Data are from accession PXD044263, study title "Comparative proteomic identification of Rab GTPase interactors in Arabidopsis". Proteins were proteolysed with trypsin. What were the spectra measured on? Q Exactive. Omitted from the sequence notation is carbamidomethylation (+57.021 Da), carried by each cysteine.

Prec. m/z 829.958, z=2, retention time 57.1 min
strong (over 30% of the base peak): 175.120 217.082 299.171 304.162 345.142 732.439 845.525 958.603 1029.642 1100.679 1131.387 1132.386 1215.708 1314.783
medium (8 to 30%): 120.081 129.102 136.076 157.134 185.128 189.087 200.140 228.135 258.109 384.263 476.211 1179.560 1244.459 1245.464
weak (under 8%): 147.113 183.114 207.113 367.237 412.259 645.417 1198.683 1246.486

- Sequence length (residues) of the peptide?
  It has 15 residues.

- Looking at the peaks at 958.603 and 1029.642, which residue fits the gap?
  Difference 71.039, in line with alanine (A) (residue mass 71.037).

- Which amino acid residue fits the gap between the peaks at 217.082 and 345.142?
  A residue mass of 128.059, that of glutamine (Q), matches the observed gap of 128.060.

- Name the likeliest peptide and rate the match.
  SEQVDAALLSTQLKR [99%]

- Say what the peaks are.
  - 1215.708: y(11)
- 845.525: y(7)
- 345.142: b(3)
- 175.120: y(1)
- 1029.642: y(9)
- 958.603: y(8)
- 732.439: y(6)
- 1100.679: y(10)
- 217.082: b(2)
- 1314.783: y(12)
- 200.140: int. QV-28
- 189.087: a(2)
- 228.135: int. QV
- 258.109: int. EQ
- 645.417: y(5)
- 1198.683: y(11)-17
Apparently also in the isolation window: LANLIGYCCDGDER, 2+, precursor 828.36. Ions: b(2) 185.128, b(3) 299.171, y(2) 304.162, b(4) 412.259, y(4) 476.211, y(9) 1131.387